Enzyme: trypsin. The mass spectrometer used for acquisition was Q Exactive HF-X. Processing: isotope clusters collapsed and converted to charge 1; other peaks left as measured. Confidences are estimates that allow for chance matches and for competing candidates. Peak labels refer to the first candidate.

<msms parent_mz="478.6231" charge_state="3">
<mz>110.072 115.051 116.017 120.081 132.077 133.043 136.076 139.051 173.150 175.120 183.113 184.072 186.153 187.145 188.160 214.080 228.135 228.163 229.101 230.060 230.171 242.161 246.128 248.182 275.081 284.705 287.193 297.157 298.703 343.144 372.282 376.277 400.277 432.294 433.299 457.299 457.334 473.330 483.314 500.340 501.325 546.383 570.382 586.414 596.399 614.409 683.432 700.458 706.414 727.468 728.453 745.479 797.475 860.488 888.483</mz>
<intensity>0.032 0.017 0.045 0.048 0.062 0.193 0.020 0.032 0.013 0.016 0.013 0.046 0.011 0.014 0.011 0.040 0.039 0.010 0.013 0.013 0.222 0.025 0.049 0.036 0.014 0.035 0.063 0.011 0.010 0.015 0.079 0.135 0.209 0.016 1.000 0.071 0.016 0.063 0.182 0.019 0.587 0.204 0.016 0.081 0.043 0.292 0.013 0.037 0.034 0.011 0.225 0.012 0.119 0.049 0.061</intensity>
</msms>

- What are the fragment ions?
  133.043 = immonium C(cam), 228.135 = int. LN, 230.171 = intact tag, 275.081 = int. NC[Carbamidomethyl], 287.193 = b1, 372.282 = a2, 376.277 = y1, 400.277 = b2, 433.299 = y2, 473.330 = a3, 483.314 = b3-H2O, 501.325 = b3, 546.383 = y3, 586.414 = a4, 596.399 = b4-H2O, 614.409 = b4, 700.458 = a5, 706.414 = y4, 728.453 = b5, 860.488 = a6, 888.483 = b6

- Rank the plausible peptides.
  1. [TMT6plex]-GLTLNC[Carbamidomethyl]LGK[TMT6plex]	0.99

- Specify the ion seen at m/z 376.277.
  Peak at m/z 376.277, assigned y1: the last residue (K), charge 1+.

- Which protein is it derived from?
  N-alpha-acetyltransferase 15, NatA auxiliary subunit (NAA15, Q9BXJ9), residues 53 to 61 (other genes whose proteins hold it: 1).